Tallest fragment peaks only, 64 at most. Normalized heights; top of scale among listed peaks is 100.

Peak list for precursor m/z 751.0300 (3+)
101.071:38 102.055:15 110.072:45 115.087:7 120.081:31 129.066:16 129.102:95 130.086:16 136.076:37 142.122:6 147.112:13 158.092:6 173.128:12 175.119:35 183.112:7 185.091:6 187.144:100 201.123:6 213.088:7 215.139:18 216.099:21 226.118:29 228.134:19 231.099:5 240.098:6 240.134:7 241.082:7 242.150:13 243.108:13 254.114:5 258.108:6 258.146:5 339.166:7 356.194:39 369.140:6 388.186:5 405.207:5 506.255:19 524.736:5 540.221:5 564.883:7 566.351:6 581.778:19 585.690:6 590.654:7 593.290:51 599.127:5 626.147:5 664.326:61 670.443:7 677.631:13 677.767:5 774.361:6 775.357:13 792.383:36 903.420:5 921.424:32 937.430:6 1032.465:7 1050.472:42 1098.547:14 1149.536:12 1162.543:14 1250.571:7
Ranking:
1. INQIQM[Oxidation]KETVEEQASTTER | fairly high, 90%
Elemental formula: C91H155N27O37S; Calculated mass: 2250.0798 Da; Taxon: Homo sapiens; Observed mass: 2250.068 Da
Peak assignments: 175.12 = y1; 405.21 = y3; 506.26 = y4; 593.29 = y5; 664.33 = y6; 792.38 = y7; 921.42 = y8; 1050.47 = y9; 1149.54 = y10; 1250.57 = y11; 228.13 = b2; 356.19 = b3; 158.09 = y1-NH3; 388.19 = y3-NH3; 774.36 = y7-H2O; 775.36 = y7-NH3; 903.42 = y8-H2O; 1032.47 = y9-H2O; 339.17 = b3-NH3; 101.07 = imm Q; 102.06 = imm E

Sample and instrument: Organism of origin: Homo sapiens. Conditions of this sample: material: primary fibroblasts; treatment: interleukin 1-beta; extract: cytoplasmic fraction; method: Q Exactive, data-dependent, label-free. Digestion protease: trypsin. Fragmentation was carried out by HCD.